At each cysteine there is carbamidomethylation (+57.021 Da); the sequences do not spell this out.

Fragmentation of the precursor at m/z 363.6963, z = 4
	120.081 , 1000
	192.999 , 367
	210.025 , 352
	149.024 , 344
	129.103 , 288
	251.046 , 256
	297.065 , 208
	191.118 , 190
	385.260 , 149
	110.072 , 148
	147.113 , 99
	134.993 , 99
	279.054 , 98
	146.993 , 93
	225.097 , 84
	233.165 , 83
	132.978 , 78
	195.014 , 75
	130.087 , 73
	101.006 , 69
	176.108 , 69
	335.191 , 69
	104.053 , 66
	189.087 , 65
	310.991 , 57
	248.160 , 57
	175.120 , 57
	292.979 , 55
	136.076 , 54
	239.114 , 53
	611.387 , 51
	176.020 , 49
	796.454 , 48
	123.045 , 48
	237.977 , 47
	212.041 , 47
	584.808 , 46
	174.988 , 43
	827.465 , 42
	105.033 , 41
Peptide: AFTSHLFANKSTK
P(correct): 90%
Runners-up: nothing close
Mods: none
Formula: C66H102N18O19
Calculated monoisotopic mass: 1450.7569 Da
Precursor mass error: -0.5 ppm
Explained intensity: 37%
Taxon: Staphylococcus aureus
Fragment matches:
- 120.08: immonium F
- 129.10: y1-H2O
- 191.12: a2
- 110.07: immonium H
- 147.11: y1
- 130.09: y1-NH3
- 335.19: y3
- 248.16: y2

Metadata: The sample analysed here came from Staphylococcus aureus. Recorded for this sample: material: cytoplasmic proteins; method: label-free nanoLC-MS/MS. For digestion, trypsin was used.